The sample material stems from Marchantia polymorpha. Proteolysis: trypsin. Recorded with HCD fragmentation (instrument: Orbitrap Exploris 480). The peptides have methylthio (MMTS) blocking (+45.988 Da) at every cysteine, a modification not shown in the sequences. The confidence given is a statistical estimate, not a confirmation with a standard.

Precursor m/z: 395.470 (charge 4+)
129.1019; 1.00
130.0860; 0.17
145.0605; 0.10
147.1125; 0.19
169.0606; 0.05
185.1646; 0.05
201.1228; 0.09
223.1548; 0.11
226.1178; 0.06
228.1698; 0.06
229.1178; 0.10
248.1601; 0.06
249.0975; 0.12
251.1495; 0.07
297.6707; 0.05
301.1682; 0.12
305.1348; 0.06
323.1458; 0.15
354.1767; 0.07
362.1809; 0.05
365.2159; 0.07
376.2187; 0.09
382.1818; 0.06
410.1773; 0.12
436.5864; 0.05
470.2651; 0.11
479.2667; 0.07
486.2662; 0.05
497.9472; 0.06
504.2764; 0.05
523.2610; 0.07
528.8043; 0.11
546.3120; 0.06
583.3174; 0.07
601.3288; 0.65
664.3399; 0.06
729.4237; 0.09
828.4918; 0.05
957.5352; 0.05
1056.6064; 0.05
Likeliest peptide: SGQHIVEVKPQGATK (almost certain, 99%)
PTMs: none; Molecular formula: C68H115N21O22; Neutral mass: 1577.851 Da
Fragment matches: {"y1-H2O": 129.1019, "y6": 601.3288, "y1": 147.1125, "y1-NH3": 130.0860, "internal GQH": 323.1458, "b4": 410.1773, "y6 2+": 301.1682, "y9-H2O 2+": 470.2651, "internal HI-CO": 223.1548, "y10 2+": 528.8043, "b2": 145.0605, "internal VE": 229.1178, "y7": 729.4237, "y4": 376.2187, "internal VE-CO": 201.1228, "y9 2+": 479.2667, "internal PQGA": 354.1767, "y7 2+": 365.2159, "b5": 523.2610, "internal HI": 251.1495, "y6-H2O": 583.3174, "a4": 382.1818, "internal VK": 228.1698, "internal PQ": 226.1178, "y2": 248.1601, "y14 3+": 497.9472, "y9": 957.5352, "y8": 828.4918, "y5-H2O": 486.2662, "y5": 504.2764, "y10": 1056.6064}